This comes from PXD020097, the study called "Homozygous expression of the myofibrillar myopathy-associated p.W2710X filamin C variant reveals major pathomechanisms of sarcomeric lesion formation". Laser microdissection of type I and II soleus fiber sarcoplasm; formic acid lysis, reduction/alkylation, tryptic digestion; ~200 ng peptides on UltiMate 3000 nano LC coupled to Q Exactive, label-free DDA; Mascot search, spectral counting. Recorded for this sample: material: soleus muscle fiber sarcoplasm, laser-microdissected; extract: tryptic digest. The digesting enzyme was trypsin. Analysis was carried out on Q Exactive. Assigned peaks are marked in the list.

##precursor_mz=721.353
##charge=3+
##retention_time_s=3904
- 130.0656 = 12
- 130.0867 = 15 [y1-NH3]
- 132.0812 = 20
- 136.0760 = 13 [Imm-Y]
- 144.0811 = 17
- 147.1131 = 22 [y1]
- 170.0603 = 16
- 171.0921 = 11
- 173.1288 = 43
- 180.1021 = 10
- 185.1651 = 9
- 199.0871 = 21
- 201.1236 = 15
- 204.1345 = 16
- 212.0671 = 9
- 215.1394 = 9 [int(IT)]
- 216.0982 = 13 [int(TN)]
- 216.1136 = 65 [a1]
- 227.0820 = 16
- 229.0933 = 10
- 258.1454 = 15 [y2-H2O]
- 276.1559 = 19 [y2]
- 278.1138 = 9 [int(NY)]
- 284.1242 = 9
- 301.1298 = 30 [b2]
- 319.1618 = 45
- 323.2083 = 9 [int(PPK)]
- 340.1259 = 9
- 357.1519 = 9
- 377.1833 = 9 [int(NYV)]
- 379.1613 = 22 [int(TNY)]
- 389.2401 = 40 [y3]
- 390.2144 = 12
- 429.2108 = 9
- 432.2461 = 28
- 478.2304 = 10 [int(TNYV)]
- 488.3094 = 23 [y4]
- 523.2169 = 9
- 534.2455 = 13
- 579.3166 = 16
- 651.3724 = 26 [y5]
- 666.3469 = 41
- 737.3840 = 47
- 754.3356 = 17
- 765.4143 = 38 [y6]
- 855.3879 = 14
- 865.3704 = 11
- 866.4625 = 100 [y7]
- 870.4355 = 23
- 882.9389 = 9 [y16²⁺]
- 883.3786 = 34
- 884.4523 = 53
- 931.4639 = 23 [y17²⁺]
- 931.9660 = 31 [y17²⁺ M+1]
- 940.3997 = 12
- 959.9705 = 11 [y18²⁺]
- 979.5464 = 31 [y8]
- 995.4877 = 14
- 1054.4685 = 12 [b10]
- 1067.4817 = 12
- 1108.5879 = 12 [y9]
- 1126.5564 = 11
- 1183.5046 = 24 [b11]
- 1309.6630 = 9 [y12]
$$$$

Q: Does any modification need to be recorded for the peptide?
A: Yes, the peptide bears carbamidomethylation on the N-terminus.

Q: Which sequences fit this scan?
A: [+57.0215]-WGPPKDDGGSEITNYVLEK, 0.85

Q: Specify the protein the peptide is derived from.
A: Titin (Ttn, A2ASS6), residues 21886 to 21904.